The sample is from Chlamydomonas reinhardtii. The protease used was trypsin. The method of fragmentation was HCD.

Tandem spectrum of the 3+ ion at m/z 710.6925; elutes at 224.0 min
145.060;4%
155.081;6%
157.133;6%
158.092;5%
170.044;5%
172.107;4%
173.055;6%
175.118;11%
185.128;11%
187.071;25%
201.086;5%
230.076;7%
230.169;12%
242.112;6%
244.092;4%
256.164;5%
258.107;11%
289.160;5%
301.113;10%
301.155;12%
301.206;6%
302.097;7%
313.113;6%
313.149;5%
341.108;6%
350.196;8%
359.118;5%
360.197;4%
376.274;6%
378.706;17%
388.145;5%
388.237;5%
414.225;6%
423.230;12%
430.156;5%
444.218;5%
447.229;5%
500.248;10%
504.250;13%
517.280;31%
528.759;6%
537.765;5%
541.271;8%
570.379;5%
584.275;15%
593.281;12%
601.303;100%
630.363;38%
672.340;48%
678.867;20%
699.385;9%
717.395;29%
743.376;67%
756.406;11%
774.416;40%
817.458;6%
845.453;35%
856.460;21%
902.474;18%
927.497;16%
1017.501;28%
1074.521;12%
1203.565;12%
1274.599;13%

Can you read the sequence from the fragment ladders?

For precursor m/z 710.6925 and charge 3+: neutral mass 2129.056 Da.

y ions read from the C-terminal end; the starting point is water plus a proton (19.018):
y1 175.118: +156.100 = R
y 289.160: +114.042 = tentatively N, or G + G
y 360.197: +71.037 = A
y 447.229: +87.032 = S
y 504.250: +57.021 = G
y 601.303: +97.053 = P
y 672.340: +71.037 = A
y 743.376: +71.036 = A
y 856.460: +113.084 = L/I
y 927.497: +71.037 = A
Whole peptide (MH+) minus the last y ion: 1202.57 = a gap that this step does not resolve

b series from the N-terminal end, starting value H+ (1.007):
b1 301.206: +300.199 = A with the terminal +229.16
b2 388.237: +87.031 = S
b3 517.280: +129.043 = E
b4 630.363: +113.083 = L/I
b5 717.395: +87.032 = S
b6 774.416: +57.021 = G
b7 845.453: +71.037 = A
b8 902.474: +57.021 = G
b9 1017.501: +115.027 = D
b10 1074.521: +57.020 = G
b11 1203.565: +129.044 = E
b12 1274.599: +71.034 = A

Partial sequence: (+229.16)-ASELSGAGDGEALAAPGSA[114.042]R. Mass does not tell L from I, so L stands for either.

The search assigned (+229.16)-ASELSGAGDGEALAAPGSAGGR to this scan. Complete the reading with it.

GG accounts for the 114.042 gap (calc. 114.043).
The whole peptide comes to 2129.055 Da, against 2129.056 measured.

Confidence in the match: 99%
Assigned peaks: {"y_7+": 601.303, "y_9+": 743.376, "y_8+": 672.340, "b_6+": 774.416, "b_4+": 630.363, "b_7+": 845.453, "b_3+": 517.280, "b_5+": 717.395, "b_9+": 1017.501, "int. GE": 187.071, "y_10+": 856.460, "b_8+": 902.474, "y_11+": 927.497, "y_7-NH3+": 584.275, "y_6+": 504.250, "b_12+": 1274.599, "y_7++": 301.155, "b_10+": 1074.521, "whole tag": 230.169, "b_11+": 1203.565, "y_1+": 175.118, "int. AL": 185.128, "b_6-H2O+": 756.406, "int. GEA": 258.107, "int. GAGD": 301.113, "b_5-H2O+": 699.385, "int. DGE": 302.097, "int. GDG": 230.076, "int. PG": 155.081, "a_7+": 817.458, "int. PGS": 242.112, "int. AL-CO": 157.133, "int. GD": 173.055, "b_1+": 301.206, "int. APGS": 313.149, "y_1-NH3+": 158.092, "int. GDGE": 359.118, "int. ALA": 256.164, "y_3+": 289.160, "y_5+": 447.229, "b_2+": 388.237, "int. EA": 201.086, "int. SG": 145.060, "int. AGD": 244.092, "y_4+": 360.197}